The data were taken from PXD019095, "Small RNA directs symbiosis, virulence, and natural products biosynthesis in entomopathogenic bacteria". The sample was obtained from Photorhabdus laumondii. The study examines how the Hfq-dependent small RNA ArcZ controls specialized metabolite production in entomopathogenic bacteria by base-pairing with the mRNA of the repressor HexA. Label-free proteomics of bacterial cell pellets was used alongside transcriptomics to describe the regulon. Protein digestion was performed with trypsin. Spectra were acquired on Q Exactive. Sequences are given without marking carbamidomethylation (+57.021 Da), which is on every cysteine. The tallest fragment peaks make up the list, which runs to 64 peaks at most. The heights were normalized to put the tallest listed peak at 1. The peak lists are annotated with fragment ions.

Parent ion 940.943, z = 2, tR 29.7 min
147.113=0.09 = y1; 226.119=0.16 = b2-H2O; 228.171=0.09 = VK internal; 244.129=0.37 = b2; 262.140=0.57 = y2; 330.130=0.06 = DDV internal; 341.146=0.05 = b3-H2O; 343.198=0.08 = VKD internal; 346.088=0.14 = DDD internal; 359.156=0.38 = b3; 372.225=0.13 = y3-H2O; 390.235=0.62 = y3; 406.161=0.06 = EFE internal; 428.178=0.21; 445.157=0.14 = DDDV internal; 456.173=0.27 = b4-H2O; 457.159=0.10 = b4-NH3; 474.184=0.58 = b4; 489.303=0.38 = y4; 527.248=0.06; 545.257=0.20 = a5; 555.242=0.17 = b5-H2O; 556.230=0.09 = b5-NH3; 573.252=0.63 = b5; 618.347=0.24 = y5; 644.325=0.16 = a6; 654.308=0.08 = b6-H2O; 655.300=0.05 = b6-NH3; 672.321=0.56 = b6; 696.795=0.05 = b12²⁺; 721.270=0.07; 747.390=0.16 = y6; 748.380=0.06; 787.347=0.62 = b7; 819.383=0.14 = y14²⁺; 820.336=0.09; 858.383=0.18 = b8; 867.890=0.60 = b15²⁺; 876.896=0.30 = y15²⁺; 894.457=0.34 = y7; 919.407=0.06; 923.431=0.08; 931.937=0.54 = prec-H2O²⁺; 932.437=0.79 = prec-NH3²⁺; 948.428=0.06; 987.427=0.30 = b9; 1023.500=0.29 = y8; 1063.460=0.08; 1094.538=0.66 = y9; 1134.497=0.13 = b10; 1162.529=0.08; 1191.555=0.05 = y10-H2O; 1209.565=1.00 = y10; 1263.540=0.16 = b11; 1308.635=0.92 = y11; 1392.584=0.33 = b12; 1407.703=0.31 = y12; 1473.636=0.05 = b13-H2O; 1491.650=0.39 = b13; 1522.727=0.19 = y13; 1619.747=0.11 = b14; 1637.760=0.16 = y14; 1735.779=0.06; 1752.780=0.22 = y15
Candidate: KDDDVVDAEFEEVKDK (confidence 0.99)
PTMs: none
Molecular formula: C80H125N19O33
Calculated monoisotopic mass: 1879.8687 Da
Cleavages seen: 15 of 15
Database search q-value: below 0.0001
Protein match: Chaperone protein DnaK (dnaK, Q7N8Y4)
Taxon: Photorhabdus laumondii
Measured neutral mass: 1879.871 Da